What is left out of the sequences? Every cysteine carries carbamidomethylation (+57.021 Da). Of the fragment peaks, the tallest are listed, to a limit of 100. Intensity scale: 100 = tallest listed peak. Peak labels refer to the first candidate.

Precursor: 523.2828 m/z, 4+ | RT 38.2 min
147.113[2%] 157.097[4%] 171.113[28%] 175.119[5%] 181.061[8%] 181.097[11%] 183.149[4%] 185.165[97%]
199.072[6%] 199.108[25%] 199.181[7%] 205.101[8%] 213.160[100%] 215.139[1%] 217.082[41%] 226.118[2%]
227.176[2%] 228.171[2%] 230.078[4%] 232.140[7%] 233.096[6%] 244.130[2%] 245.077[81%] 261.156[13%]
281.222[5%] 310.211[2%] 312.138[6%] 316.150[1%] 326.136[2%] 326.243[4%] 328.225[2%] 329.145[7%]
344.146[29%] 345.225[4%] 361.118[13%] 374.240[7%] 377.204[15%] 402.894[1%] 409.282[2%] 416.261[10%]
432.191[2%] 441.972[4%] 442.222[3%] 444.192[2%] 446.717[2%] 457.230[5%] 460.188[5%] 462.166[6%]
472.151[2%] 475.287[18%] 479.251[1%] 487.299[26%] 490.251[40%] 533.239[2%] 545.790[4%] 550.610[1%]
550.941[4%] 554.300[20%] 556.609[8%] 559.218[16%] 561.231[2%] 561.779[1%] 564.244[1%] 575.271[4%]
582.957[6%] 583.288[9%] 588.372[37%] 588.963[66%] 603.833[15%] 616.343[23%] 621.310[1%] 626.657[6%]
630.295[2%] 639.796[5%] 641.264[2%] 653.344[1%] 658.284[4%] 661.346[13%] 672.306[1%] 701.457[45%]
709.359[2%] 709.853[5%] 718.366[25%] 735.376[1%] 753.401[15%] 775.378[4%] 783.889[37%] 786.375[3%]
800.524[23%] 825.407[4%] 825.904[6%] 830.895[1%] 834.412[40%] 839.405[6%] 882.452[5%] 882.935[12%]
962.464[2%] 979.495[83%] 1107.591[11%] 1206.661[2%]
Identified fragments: 171.113 [internal-LG]; 175.119 [y_1]; 181.097 [internal-PT-H2O]; 185.165 [a_2]; 199.108 [internal-PT]; 199.181 [internal-LI-CO]; 205.101 [internal-TM-CO]; 213.160 [b_2]; 227.176 [internal-LI]; 228.171 [internal-VK]; 230.078 [internal-ND]; 232.140 [y_2]; 233.096 [internal-TM]; 326.243 [b_3]; 329.145 [internal-NDV]; 345.225 [y_3]; 361.118 [internal-MND]; 377.204 [y_7^2+]; 402.894 [y_11^3+]; 416.261 [y_4]; 441.972 [y_16^4+]; 442.222 [y_16^4+ isotope]; 444.192 [internal-PTMN]; 460.188 [internal-MNDV]; 462.166 [internal-TMND]; 479.251 [y_13^3+]; 487.299 [y_5]; 490.251 [y_9^2+]; 545.790 [y_10-NH3^2+]; 554.300 [y_10^2+]; 556.609 [y_15^3+]; 559.218 [internal-PTMND]; 564.244 [internal-PEHEA]; 588.963 [y_16^3+]; 603.833 [y_11^2+]; 616.343 [y_6]; 626.657 [y_17^3+]; 658.284 [internal-PTMNDV]; 661.346 [y_12^2+]; 709.359 [y_13-H2O^2+]; 709.853 [y_13-NH3^2+]; 718.366 [y_13^2+]; 753.401 [y_7]; 775.378 [y_14-NH3^2+]; 783.889 [y_14^2+]; 825.407 [y_15-H2O^2+]; 825.904 [y_15-NH3^2+]; 834.412 [y_15^2+]; 882.452 [y_8]; 882.935 [y_16^2+]; 962.464 [y_9-NH3]; 979.495 [y_9]; 1107.591 [y_10]; 1206.661 [y_11]
Likeliest peptide: VLIPTMNDVKPEHEAALGR
Confidence: confident, 99%
Other candidates: none close
Chemical formula: C91H152N26O28S
Error: +1.5 ppm
Bonds covered: 17 of 18
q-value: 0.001
Source protein: Purine nucleoside phosphoramidase (hinT, A0A6L9JI19)
Location: 46-64
Measured neutral mass: 2089.102 Da

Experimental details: Species sampled: Photorhabdus laumondii. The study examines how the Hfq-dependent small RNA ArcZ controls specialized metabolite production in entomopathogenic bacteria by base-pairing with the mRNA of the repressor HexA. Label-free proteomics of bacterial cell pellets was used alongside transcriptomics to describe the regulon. Digestion protease: trypsin. Spectra were acquired on Q Exactive.